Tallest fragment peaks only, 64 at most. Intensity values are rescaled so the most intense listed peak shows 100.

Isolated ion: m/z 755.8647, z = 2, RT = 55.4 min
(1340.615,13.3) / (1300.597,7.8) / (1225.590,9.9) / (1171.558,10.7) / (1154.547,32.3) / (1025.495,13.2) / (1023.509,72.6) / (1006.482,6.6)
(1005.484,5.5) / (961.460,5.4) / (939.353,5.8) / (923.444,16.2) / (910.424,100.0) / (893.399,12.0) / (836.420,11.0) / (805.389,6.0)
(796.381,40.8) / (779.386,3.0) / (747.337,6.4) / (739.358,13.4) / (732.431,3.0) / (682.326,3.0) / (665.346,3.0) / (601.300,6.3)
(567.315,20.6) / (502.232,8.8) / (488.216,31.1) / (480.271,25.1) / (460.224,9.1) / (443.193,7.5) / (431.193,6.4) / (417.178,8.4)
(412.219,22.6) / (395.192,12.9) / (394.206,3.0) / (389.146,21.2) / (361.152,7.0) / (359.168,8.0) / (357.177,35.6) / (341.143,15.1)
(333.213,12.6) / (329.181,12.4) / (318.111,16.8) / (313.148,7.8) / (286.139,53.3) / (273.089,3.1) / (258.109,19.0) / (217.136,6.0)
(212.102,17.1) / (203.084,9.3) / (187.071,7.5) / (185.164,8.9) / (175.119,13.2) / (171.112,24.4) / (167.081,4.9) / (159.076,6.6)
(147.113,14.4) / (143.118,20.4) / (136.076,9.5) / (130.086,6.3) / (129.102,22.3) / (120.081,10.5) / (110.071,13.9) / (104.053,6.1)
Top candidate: VADAMINGGDSFSVK [0.99]
Chemical formula: C64H103N17O23S
Backbone bonds with an ion: 10 of 14
Organism: Nasonia vitripennis
Precursor neutral mass: 1509.715 Da
Ion assignments:
147.113  y1
333.213  y3
567.315  y5
739.358  y7
796.381  y8
910.424  y9
1023.509  y10
1154.547  y11
1225.590  y12
1340.615  y13
171.112  b2
286.139  b3
357.177  b4
488.216  b5
601.300  b6
129.102  y1-H2O
130.086  y1-NH3
893.399  y9-NH3
1006.482  y10-NH3
143.118  a2
329.181  a4
460.224  a5
159.076  internal-AD-CO
187.071  internal-AD
203.084  internal-AM
258.109  internal-ADA
318.111  internal-DAM
389.146  internal-ADAM
431.193  internal-DAMI
104.053  imm M
120.081  imm F

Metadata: Derived from Nasonia vitripennis. Digestion of the proteins employed trypsin. MS used: Q Exactive HF.